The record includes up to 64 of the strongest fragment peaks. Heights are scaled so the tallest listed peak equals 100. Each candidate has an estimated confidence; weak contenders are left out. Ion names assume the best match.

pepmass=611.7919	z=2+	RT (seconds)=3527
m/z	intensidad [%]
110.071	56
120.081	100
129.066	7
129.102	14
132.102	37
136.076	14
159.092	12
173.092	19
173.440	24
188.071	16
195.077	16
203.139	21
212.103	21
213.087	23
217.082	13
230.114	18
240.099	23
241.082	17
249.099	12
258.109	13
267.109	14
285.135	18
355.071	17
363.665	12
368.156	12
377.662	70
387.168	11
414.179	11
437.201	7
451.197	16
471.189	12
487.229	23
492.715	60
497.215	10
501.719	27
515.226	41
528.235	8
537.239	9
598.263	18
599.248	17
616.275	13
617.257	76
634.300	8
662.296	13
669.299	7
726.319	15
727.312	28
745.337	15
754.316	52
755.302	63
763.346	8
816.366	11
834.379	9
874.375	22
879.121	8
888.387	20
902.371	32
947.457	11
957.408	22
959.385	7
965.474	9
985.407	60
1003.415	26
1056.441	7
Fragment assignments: imm(H) = 110.071; imm(F) = 120.081; y1+ = 132.102; internal TA = 173.092; y2+ = 203.139; a2+ = 230.114; b2-H2O+ = 240.099; b2-NH3+ = 241.082; internal EH-H2O = 249.099; b2+ = 258.109; internal EH = 267.109; internal HF = 285.135; internal TEH = 368.156; b6-H2O++ = 377.662; b3-H2O+ = 387.168; internal EHF = 414.179; b7-H2O++ = 451.197; b8-H2O++ = 501.719; internal FTEH = 515.226; b9-H2O++ = 537.239; b5-H2O+ = 617.257; b6-H2O+ = 754.316; b6-NH3+ = 755.302; b7-NH3+ = 902.371; y8-H2O+ = 947.457; y8+ = 965.474; b8-NH3+ = 1003.415
Best hit: QEFTEHFTAI
Reliability: 90%
Runners-up: none in contention
PTMs: none | Explained intensity: 57% | Backbone bonds with an ion: 3 of 9

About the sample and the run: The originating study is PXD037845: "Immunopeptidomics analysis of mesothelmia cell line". Sample: Homo sapiens. The peptides were analyzed without enzymatic digestion. Analysis was carried out on Orbitrap Fusion.